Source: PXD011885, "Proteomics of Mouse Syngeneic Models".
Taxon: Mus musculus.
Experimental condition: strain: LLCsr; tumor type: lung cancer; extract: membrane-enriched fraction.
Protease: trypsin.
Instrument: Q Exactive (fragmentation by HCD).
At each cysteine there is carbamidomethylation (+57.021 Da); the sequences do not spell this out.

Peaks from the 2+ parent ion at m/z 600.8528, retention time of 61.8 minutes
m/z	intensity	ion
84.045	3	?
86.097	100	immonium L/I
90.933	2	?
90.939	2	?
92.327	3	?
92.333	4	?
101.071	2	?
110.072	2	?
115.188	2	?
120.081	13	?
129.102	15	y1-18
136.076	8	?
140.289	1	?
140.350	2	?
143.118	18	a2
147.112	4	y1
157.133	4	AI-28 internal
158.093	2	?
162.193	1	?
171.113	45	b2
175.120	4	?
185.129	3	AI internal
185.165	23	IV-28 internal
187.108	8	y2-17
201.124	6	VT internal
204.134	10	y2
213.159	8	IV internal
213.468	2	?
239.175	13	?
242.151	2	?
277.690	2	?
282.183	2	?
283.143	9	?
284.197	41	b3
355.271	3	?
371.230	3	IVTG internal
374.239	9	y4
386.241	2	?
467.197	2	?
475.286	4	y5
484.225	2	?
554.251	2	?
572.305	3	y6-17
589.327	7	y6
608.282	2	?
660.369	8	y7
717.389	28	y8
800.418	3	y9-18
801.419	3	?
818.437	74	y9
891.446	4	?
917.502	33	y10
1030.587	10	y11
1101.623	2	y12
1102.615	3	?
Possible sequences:
#1 VAIVTGANTGIGK: 0.99
Molecular formula: C52H93N15O17
Calculated mass: 1199.6874 Da
Share of listed intensity explained: 82%
Bond coverage: 11 of 12
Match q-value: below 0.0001
Source protein: Retinol dehydrogenase 11 (Rdh11, Q9QYF1)